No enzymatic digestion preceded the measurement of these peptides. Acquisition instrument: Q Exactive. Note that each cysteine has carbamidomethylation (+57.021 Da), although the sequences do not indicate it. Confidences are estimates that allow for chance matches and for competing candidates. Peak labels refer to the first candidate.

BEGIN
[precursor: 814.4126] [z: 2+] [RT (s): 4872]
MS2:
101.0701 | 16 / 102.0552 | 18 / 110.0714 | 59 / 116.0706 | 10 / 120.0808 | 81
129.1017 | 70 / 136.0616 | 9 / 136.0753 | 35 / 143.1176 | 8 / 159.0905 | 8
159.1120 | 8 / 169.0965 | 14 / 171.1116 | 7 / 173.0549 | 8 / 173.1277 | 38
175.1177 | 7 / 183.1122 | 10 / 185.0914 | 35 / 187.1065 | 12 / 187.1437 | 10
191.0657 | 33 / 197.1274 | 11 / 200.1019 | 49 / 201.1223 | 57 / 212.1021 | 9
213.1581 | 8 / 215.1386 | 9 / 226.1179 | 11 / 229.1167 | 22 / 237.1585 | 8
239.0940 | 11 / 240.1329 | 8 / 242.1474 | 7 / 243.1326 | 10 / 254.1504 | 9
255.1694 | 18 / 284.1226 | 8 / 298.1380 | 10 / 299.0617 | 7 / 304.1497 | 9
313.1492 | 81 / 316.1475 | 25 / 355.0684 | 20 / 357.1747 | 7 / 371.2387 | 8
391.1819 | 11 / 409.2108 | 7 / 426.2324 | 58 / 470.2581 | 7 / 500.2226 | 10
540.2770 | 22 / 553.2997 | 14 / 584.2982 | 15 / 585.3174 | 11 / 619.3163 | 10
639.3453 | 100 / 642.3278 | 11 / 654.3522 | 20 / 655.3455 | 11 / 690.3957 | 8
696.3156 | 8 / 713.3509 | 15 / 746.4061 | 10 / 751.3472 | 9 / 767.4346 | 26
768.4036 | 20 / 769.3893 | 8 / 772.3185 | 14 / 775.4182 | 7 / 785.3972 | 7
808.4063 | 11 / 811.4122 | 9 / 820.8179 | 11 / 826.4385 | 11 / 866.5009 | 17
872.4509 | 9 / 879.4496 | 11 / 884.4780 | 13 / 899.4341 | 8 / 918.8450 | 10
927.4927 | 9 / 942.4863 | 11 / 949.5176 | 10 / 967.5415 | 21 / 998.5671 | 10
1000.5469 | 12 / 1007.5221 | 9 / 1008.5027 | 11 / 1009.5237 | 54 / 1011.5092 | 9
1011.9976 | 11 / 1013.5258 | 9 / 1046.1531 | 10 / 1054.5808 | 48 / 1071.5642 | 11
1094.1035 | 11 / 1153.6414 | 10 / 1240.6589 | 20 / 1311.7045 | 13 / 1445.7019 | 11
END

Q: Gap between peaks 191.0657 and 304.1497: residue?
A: Gap of 113.0840 observed, consistent with residue mass 113.0841 for leucine or isoleucine (L/I).

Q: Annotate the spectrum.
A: 101.0701 Imm-Q; 102.0552 Imm-E; 173.0549 y2-H2O; 185.0914 b2; 191.0657 y2; 298.1380 internal EVS-H2O; 304.1497 y3; 313.1492 b3; 316.1475 internal EVS; 357.1747 internal VEQ; 391.1819 y4; 409.2108 b4-NH3; 426.2324 b4; 470.2581 internal VEQL; 540.2770 b5; 639.3453 b6; 1009.5237 b9

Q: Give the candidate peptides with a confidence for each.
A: [Acetyl]-AAQLNVEQLEVSLDG (0.99)

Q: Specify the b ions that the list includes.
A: b2, b3, b4, b5, b6 and b9.

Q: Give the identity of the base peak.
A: m/z 639.3453 is due to b6, that is, the first 6 residues (AAQLNV), charge 1+.